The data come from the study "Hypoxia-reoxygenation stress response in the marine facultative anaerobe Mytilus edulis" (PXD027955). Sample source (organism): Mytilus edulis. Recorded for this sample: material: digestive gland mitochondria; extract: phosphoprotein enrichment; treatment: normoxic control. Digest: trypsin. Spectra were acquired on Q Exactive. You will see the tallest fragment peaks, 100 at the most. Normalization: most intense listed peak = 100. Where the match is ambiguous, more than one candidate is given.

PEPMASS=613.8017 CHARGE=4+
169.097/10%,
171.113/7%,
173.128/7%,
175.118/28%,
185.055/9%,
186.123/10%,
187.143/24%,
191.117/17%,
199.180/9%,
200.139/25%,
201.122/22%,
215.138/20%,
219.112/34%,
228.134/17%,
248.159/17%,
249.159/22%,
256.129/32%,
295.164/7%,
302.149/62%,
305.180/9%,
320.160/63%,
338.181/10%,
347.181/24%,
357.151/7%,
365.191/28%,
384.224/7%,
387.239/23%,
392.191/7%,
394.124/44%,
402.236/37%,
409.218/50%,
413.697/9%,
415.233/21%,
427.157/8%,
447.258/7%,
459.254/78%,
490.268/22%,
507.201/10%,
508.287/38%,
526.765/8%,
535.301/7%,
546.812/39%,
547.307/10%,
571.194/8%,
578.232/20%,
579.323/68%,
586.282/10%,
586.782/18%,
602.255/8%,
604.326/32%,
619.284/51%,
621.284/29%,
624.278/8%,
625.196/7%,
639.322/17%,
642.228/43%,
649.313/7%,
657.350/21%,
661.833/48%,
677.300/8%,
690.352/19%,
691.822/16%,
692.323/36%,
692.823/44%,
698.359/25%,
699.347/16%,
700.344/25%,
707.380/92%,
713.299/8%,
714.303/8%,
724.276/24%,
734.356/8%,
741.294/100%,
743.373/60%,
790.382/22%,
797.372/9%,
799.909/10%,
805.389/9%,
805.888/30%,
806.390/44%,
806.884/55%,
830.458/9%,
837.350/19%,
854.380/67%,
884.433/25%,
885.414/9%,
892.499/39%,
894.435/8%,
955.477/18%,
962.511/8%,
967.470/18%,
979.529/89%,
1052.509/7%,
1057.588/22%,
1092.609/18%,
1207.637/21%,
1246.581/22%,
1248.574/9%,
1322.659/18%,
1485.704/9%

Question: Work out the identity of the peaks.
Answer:
171.113 → int AV
173.128 → int LS-28
175.118 → y1
201.122 → int LS
338.181 → y2
392.191 → y3-17
394.124 → int YDD
409.218 → y3
490.268 → y8^2+
508.287 → y4
546.812 → y9^2+
571.194 → b5
578.232 → b6-64
579.323 → y5
604.326 → y10^2+
625.196 → b6-17
642.228 → b6
661.833 → y11^2+
677.300 → b7-64
690.352 → y6-17
707.380 → y6
713.299 → a7
724.276 → b7-17
734.356 → y12-18^2+
741.294 → b7
743.373 → y12^2+
790.382 → b8-64
799.909 → y13^2+
837.350 → b8-17
854.380 → b8
892.499 → y7
962.511 → y8-17
967.470 → b9
979.529 → y8
1092.609 → y9
1207.637 → y10
1322.659 → y11

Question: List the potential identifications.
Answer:
- DNGM[Oxidation]HAVIIYDDLSK[Carbamidomethyl]QAVAYR, probability 90%

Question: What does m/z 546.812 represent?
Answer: For m/z 546.812, the assignment is y9^2+: the last 9 residues (LSKQAVAYR), charge 2+.

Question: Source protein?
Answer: ATP synthase subunit alpha (MEDL_55948, A0A8S3UNN8), residues 301 to 321 (shared; other genes: 1).

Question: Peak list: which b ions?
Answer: b5, b6, b7, b8 and b9.

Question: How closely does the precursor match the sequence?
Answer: Referenced to the computed m/z of 613.8036, the error is -3.1 ppm.